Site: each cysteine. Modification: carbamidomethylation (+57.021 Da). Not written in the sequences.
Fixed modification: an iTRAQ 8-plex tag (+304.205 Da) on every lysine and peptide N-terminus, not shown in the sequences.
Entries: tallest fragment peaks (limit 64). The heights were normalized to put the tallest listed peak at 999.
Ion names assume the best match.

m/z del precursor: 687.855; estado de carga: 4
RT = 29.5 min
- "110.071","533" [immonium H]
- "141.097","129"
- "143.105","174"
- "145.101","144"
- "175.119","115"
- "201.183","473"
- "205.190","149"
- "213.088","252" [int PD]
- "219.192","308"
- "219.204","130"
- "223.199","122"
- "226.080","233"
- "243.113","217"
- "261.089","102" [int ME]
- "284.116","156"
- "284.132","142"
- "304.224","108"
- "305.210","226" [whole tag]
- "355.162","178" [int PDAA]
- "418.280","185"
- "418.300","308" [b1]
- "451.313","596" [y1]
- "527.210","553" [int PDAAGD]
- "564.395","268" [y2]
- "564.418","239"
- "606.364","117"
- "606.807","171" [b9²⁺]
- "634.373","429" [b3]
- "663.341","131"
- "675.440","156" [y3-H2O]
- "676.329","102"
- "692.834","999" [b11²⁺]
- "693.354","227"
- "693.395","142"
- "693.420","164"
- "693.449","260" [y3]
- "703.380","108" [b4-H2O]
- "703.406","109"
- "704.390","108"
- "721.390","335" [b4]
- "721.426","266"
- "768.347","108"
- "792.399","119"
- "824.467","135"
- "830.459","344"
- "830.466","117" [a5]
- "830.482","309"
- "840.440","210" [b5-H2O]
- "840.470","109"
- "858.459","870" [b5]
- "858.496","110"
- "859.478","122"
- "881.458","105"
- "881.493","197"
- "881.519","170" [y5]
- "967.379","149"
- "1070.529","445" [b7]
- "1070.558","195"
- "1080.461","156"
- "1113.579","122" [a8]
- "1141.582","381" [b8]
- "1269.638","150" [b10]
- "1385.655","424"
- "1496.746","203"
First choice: LSESHPDAAGDLQNQGMELK [confident, 99%]
PTMs: only the fixed ones
Formula: C102[13C]14H190N32[15N]2O40S
Bonds covered: 13 of 19
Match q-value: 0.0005
Protein match: Spectrin alpha, erythrocytic 1 (SPTA1, A0ABI7X200)
Organism: Felis catus
Neutral mass: 2747.391 Da
Residues the ladder does not order: S2-E3, P6-D7, L12-Q15, G16-M17

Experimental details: Species: Felis catus. Cleaved with trypsin. The experiment used TripleTOF 5600 as its mass spectrometer.